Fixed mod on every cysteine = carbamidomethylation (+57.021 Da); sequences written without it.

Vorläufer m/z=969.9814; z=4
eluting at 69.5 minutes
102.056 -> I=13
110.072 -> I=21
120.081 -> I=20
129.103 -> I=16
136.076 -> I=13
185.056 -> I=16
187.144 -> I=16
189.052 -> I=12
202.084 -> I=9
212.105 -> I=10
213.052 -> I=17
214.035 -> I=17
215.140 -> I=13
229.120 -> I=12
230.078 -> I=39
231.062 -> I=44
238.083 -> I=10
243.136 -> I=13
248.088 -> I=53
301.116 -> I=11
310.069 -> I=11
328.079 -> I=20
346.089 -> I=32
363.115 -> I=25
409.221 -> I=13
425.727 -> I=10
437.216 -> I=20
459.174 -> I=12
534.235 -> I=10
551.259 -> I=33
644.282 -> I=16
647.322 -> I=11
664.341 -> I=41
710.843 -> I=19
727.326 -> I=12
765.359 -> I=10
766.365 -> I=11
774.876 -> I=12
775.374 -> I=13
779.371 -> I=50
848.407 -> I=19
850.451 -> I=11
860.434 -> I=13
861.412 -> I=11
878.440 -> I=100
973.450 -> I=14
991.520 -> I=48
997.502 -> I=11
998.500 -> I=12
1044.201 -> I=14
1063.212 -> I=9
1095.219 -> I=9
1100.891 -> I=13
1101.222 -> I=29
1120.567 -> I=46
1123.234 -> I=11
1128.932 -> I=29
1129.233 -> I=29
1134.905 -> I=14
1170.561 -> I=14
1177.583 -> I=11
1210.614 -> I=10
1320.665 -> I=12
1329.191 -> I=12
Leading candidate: LGEHNIDVLEGNEQFINAAKIITHPNFNGNTLDND
Posterior probability: 0.90
PTMs: none
Theoretical neutral mass: 3875.8715 Da
Precursor mass error: +6.5 ppm
Backbone bonds with an ion: 16 of 34
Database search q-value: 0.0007
Protein: Trypsin (P00761)
Protein positions: 58-92
Protein's organism: Sus scrofa
Specificity: one end was not made by the enzyme
Order taken from the database: L1-H4, N12-E13, I16-A18, A19-H24, P25-N30, T31-L32, N34-D35
Ions assigned:
ion	m/z
imm(E)	102.056
imm(H)	110.072
imm(F)	120.081
internal-IT-CO	187.144
internal-PN	212.105
internal-IT	215.140
internal-ID	229.120
y2-H2O	230.078
y2-NH3	231.062
internal-LE	243.136
y2	248.088
internal-EGN	301.116
y3-NH3	346.089
y3	363.115
a4	409.221
b4	437.216
y4-NH3	459.174
b5-NH3	534.235
b5	551.259
internal-PNFNGN	644.282
b6-NH3	647.322
b6	664.341
b13^2	710.843
b14-NH3^2	766.365
b14^2	774.876
b14^2 M+1	775.374
b7	779.371
b15^2	848.407
b8-H2O	860.434
b8-NH3	861.412
b8	878.440
b9	991.520
b18^2	997.502
b30^3	1100.891
b30^3 M+1	1101.222
b10	1120.567
b11	1177.583
b33^3	1210.614
b24-NH3^2	1320.665
b24^2	1329.191

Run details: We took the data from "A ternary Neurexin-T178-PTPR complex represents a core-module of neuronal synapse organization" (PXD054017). The study covers Mus musculus and Rattus norvegicus. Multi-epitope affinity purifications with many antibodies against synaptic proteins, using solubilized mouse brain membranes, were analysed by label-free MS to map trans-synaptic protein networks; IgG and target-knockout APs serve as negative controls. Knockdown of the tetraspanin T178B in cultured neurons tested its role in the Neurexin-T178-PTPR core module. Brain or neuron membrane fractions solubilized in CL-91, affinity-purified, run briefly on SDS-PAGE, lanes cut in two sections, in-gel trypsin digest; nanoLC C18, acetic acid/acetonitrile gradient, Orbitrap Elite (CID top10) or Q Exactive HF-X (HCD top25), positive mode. Protein cleavage by trypsin. How were the ions fragmented? By HCD.